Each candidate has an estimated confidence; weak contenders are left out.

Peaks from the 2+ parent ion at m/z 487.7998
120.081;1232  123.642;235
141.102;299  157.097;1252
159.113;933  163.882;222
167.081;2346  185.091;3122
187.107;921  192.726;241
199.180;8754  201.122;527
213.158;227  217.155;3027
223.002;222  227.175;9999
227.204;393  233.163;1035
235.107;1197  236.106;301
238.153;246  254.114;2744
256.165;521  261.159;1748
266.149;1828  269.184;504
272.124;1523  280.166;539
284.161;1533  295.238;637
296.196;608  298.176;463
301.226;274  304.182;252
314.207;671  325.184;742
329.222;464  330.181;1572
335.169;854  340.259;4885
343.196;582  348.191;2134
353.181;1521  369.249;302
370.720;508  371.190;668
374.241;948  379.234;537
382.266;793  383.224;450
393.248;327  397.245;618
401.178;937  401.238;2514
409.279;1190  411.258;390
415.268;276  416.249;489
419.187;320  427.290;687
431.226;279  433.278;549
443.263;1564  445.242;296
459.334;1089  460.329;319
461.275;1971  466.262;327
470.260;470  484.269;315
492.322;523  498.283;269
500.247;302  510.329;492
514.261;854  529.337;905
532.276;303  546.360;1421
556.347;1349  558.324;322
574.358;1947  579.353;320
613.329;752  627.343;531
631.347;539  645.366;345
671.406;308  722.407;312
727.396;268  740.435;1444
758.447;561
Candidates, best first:
1. LLLFSPSVV: strong
Formula: C48H79N9O12; Error: +0.2 ppm; Cleavages seen: 5 of 8; Residues whose order the peaks leave open: F4-S5
Fragment matches:
* 120.081 = imm. F
* 199.180 = a2
* 217.155 = y2
* 227.175 = b2
* 254.114 = int(SPS-H2O)
* 266.149 = int(PSV-H2O)
* 272.124 = int(SPS)
* 284.161 = int(PSV)
* 304.182 = y3
* 330.181 = int(LFS-H2O)
* 340.259 = b3
* 348.191 = int(LFS)
* 371.190 = int(SPSV)
* 374.241 = int(LLF)
* 383.224 = y4-H2O
* 401.238 = y4
* 445.242 = int(LFSP)
* 461.275 = int(LLFS)
* 470.260 = y5-H2O
* 546.360 = a5
* 556.347 = b5-H2O
* 574.358 = b5
* 671.406 = b6
* 740.435 = b7-H2O
* 758.447 = b7

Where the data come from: The sample was taken from Homo sapiens. Sample conditions: material: L-PRF conditioned medium; extract: conditioned medium, 3 kDa ultrafiltration. Digestion protease: trypsin. The spectra come from LTQ Orbitrap Elite, and fragmentation was by HCD.